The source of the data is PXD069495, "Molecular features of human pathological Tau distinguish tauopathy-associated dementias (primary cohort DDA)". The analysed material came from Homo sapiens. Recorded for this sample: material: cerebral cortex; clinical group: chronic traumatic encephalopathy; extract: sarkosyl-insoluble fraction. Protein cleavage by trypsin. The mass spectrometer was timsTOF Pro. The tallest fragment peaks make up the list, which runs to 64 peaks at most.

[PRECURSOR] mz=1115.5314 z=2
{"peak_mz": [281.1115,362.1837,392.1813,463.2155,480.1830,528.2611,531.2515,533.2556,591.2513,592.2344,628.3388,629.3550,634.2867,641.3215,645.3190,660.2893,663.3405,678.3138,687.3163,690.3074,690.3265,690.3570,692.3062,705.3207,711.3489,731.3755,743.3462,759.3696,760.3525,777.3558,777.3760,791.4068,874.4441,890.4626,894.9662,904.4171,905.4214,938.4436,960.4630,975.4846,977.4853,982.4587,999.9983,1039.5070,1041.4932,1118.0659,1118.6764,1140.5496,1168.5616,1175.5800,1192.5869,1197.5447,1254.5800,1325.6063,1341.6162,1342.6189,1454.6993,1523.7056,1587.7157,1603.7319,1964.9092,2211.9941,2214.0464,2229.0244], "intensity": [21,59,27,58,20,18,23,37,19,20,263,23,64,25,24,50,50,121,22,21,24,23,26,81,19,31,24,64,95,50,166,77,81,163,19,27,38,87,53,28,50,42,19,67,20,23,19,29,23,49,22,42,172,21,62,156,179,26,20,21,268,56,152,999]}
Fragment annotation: 1254.5800 = b15; 777.3760 = y9; 760.3525 = y9-NH3; 938.4436 = b11-H2O; 759.3696 = y9-H2O; 1197.5447 = b14; 905.4214 = y11; 1140.5496 = b13; 531.2515 = y6-NH3; 1325.6063 = b16
Interpretation: LGAPSGGGGC[+71.0371]KSPGGAGAGATGGSTAR
Assignment confidence: toss-up, 60%